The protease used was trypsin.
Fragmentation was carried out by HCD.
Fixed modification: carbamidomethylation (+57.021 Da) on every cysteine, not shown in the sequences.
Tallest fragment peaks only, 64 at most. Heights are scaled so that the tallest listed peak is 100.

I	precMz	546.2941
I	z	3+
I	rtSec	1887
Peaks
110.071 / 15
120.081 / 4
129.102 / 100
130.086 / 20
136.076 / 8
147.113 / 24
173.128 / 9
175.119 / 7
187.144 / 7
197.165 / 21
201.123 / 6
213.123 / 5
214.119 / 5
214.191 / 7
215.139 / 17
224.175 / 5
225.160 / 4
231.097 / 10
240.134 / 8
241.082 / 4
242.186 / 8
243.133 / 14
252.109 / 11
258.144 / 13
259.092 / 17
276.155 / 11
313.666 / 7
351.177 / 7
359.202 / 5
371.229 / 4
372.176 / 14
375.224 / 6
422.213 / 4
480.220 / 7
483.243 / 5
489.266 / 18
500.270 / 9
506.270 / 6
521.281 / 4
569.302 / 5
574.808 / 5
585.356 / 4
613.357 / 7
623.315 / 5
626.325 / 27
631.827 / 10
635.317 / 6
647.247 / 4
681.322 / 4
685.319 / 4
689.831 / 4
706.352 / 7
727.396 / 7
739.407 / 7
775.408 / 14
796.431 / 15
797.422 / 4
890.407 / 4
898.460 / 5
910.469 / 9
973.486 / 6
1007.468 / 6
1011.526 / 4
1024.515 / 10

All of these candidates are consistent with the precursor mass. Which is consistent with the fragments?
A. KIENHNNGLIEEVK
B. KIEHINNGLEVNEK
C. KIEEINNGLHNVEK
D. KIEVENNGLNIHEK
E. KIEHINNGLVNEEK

C
Looking at matched b and y ions, we get 5 for A, 6 for B, 19 for C, 4 for D and 4 for E.

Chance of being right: 99%
Fragment annotation: 110.071 -> immonium H, 129.102 -> y1-H2O, 130.086 -> y1-NH3, 147.113 -> y1, 214.119 -> internal NV, 214.191 -> a2, 215.139 -> internal IE-CO, 224.175 -> b2-H2O, 225.160 -> b2-NH3, 231.097 -> internal EE-CO, 241.082 -> internal EE-H2O, 242.186 -> b2, 243.133 -> internal IE, 252.109 -> internal HN, 258.144 -> y2-H2O, 259.092 -> internal EE, 276.155 -> y2, 313.666 -> y5 2+, 351.177 -> internal HNV, 371.229 -> b3, 372.176 -> internal IEE, 375.224 -> y3, 422.213 -> internal NGLH, 480.220 -> internal HNVE, 483.243 -> b4-NH3, 489.266 -> y4, 500.270 -> b4, 569.302 -> y10 2+, 574.808 -> b10 2+, 585.356 -> a5, 613.357 -> b5, 623.315 -> b11-NH3 2+, 626.325 -> y5, 631.827 -> b11 2+, 689.831 -> y12-NH3 2+, 727.396 -> b6, 739.407 -> y6, 796.431 -> y7, 898.460 -> b8, 910.469 -> y8, 1024.515 -> y9